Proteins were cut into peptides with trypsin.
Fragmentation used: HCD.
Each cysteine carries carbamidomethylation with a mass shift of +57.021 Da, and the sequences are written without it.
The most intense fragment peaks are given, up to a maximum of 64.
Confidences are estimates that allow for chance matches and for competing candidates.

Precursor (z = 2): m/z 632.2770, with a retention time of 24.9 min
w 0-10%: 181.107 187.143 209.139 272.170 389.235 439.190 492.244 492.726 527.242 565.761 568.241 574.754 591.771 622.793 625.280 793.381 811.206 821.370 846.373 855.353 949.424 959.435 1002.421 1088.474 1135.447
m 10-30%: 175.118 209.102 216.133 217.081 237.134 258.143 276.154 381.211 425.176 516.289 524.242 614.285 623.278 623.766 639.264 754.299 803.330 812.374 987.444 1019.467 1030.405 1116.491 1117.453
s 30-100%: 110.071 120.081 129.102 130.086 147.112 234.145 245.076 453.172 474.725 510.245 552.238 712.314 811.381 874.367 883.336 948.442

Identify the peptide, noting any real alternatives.
DEAHVSDEFSK
Assignment confidence: 99%

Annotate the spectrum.
m/z 110.071: imm(H)
m/z 120.081: imm(F)
m/z 129.102: y1-H2O
m/z 130.086: y1-NH3
m/z 147.112: y1
m/z 181.107: internal AH-CO
m/z 209.102: internal AH
m/z 209.139: internal HV-CO
m/z 216.133: y2-H2O
m/z 217.081: a2
m/z 234.145: y2
m/z 237.134: internal HV
m/z 245.076: b2
m/z 381.211: y3
m/z 425.176: a4
m/z 439.190: internal HVSD
m/z 453.172: b4
m/z 474.725: y8++
m/z 492.244: y4-H2O
m/z 510.245: y9++
m/z 524.242: a5
m/z 552.238: b5
m/z 565.761: y10-H2O++
m/z 574.754: y10++
m/z 623.278: p-H2O++
m/z 623.766: p-NH3++
m/z 625.280: y5
m/z 639.264: b6
m/z 712.314: y6
m/z 754.299: b7
m/z 793.381: y7-H2O
m/z 811.381: y7
m/z 883.336: b8
m/z 948.442: y8
m/z 1019.467: y9
m/z 1030.405: b9
m/z 1117.453: b10

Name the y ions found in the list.
y1, y2, y3, y5, y6, y7, y8, y9 and y10.